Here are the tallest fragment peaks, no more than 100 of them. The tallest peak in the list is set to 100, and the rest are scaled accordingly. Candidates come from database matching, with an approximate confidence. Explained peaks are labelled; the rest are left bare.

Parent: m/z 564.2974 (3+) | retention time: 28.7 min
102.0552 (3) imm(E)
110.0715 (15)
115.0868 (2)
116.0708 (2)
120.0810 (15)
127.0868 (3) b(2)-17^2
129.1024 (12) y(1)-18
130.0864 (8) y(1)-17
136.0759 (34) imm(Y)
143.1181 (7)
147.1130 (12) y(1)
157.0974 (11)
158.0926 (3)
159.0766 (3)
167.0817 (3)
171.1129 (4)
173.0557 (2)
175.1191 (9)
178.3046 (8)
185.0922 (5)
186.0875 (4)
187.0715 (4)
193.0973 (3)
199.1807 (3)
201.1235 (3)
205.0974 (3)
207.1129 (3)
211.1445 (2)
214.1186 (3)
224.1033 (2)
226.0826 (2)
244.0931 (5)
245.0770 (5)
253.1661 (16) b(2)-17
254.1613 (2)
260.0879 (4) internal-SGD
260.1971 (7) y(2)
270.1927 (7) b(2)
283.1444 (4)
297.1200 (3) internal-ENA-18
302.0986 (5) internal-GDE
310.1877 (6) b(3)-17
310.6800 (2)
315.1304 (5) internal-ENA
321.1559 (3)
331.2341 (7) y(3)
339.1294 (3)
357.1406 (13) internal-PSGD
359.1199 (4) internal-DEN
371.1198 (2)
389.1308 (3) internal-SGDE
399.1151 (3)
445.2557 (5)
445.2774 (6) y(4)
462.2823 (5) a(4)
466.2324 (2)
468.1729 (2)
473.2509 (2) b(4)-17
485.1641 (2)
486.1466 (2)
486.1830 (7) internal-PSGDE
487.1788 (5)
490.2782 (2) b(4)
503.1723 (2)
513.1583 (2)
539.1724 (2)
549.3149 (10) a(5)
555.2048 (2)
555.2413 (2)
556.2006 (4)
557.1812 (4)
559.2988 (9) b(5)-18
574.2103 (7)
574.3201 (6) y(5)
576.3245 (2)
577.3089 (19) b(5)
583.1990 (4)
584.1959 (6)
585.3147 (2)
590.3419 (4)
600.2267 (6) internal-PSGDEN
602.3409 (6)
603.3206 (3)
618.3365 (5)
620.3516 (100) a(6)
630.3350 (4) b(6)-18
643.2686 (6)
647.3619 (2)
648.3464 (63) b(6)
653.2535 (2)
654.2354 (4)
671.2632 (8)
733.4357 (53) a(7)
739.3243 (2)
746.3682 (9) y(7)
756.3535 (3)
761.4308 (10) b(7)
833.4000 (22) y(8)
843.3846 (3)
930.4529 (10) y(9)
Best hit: IRGYSAIPSGDENALK [99%]
Calculated mass: 1689.8686 Da
Mass error: +1.0 ppm
Intensity explained: 66%
Bond coverage: 12 of 15
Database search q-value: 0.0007
Protein's organism: Scylla paramamosain
Neutral mass: 1689.870 Da
Order not fixed by the main ion series: I1-R2, G3-Y4, G10-D11

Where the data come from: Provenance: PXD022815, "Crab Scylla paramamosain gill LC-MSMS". Sample organism: Scylla paramamosain. Digestion enzyme: trypsin. Instrument and fragmentation method: Orbitrap Fusion Lumos, HCD.